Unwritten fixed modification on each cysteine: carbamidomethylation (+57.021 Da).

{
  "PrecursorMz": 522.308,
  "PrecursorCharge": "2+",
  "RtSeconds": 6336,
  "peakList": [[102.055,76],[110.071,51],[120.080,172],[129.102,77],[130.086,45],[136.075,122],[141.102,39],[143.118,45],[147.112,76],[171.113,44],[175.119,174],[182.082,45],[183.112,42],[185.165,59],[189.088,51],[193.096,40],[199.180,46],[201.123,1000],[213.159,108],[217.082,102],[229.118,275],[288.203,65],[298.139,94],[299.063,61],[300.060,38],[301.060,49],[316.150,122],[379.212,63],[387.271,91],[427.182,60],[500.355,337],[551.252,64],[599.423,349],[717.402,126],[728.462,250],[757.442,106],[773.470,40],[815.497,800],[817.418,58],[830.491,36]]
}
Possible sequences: {"DLSEVIVLR": "weak, 50%", "DISEVIVLR": "weak, 50%"}
The sequence fits with Ile and with Leu.
Fragment matches (top candidate): a_2 = 201.123 | y_7 = 815.497 | y_5 = 599.423 | y_4 = 500.355 | b_2 = 229.118 | y_6 = 728.462 | y_1 = 175.119 | b_3 = 316.150 | internal VI = 213.159 | internal SE = 217.082 | b_3-H2O = 298.139 | y_3 = 387.271 | imm E = 102.055 | y_2 = 288.203 | b_4-H2O = 427.182 | internal VI-CO = 185.165 | internal SE-CO = 189.088

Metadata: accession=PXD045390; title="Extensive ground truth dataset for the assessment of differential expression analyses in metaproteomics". Digestion: trypsin. MS/MS on Orbitrap Exploris 480, fragmentation by HCD.